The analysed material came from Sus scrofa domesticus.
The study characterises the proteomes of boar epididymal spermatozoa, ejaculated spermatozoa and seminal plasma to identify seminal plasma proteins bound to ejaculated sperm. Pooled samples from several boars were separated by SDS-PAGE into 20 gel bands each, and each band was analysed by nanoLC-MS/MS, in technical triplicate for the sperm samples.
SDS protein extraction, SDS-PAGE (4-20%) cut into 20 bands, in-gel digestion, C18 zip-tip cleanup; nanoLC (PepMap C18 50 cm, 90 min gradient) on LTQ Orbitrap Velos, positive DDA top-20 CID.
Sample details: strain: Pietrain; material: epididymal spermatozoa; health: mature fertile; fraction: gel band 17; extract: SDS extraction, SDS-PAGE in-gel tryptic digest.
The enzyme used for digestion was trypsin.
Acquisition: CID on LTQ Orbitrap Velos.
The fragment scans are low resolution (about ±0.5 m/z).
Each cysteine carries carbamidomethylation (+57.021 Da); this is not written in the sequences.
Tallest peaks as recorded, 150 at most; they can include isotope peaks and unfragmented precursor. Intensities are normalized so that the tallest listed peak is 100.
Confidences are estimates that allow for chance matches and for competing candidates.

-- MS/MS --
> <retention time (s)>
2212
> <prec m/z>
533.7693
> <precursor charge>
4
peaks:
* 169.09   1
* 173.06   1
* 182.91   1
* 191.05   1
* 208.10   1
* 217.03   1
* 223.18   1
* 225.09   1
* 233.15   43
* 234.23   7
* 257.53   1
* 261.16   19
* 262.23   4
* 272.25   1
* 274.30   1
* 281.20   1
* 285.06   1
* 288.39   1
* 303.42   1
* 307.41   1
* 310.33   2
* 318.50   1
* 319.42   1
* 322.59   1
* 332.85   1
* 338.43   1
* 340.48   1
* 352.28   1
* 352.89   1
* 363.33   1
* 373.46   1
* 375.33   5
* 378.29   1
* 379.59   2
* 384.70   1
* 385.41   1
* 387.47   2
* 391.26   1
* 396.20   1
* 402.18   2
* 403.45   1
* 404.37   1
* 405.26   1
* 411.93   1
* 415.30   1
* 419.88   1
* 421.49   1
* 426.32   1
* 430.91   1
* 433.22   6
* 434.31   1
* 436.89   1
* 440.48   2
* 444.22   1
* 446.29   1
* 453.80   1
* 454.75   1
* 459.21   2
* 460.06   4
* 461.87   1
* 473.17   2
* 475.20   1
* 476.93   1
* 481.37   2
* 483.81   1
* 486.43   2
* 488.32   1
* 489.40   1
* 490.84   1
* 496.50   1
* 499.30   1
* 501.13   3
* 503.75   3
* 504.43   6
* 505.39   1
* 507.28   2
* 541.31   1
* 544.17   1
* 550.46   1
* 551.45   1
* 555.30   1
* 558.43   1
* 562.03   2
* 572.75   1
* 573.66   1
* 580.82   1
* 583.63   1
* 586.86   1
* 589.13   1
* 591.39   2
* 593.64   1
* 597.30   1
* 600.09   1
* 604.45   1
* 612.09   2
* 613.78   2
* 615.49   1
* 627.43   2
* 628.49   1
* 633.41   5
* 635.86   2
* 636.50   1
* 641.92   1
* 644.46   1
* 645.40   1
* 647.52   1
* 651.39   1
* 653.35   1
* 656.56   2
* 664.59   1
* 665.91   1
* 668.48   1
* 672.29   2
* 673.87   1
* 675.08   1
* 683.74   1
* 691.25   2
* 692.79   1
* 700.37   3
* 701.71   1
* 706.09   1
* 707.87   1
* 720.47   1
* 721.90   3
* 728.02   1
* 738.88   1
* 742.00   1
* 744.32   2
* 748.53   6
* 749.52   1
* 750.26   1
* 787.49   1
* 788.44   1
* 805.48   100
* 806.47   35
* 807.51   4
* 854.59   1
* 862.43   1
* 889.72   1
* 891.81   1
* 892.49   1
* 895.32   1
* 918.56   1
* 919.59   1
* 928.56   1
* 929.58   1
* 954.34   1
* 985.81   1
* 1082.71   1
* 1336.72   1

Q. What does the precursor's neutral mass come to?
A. 2131.048 Da, from (m/z − 1.00728) × 4.

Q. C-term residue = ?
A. That is arginine (R).

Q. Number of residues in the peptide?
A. Residue count: 21.

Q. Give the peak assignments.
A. y14^3 = 481.37, b8 = 805.48, y12-H2O^2 = 591.39, b8+i = 806.47

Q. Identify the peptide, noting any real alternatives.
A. GSENSSENKLELGPKVGGSSR
Confidence in the match: fairly high, 90%

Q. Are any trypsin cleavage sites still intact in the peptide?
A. Missed after K9 and K15; count 2.

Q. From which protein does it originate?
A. HP domain-containing protein (A0A8D0MY01), residues 802 to 822; it is shared, with other genes numbering 12.

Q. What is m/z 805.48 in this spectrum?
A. mz=805.48; ion=b8; description=the first 8 residues (GSENSSEN), charge 1+

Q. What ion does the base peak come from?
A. Ion b8 is the peak at m/z 805.48: the first 8 residues (GSENSSEN), charge 1+.